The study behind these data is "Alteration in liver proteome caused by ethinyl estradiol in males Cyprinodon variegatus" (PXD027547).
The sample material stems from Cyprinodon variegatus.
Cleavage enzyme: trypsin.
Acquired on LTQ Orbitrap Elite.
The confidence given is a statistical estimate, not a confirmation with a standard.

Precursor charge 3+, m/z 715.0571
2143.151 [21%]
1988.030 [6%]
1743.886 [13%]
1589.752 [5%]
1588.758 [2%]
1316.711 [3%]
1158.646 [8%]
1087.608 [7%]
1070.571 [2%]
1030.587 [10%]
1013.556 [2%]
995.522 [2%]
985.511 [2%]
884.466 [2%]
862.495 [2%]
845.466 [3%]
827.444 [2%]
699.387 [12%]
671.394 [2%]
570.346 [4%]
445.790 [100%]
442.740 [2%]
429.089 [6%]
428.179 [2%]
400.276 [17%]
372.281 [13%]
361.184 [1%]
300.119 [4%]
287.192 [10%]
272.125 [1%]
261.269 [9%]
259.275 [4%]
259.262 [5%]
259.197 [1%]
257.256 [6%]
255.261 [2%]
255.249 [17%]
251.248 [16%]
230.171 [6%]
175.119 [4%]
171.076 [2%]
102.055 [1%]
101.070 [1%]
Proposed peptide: [TMT6plex]-GIP[Oxidation]GEQGTAGP[Oxidation]AGAK[TMT6plex]GER, 75%
Peaks accounted for: 101.070 immonium Q; 102.055 immonium E; 175.119 y1; 230.171 whole tag; 259.197 a1; 287.192 b1; 300.119 internal P[Oxidation]GE; 361.184 y3; 372.281 a2; 400.276 b2; 428.179 internal P[Oxidation]GEQ; 570.346 b4; 671.394 a5; 699.387 b5; 827.444 b6; 884.466 b7; 985.511 b8; 1013.556 y8-NH3; 1030.587 y8; 1087.608 y9; 1158.646 y10; 1316.711 y12; 1743.886 y16; 2143.151 precursor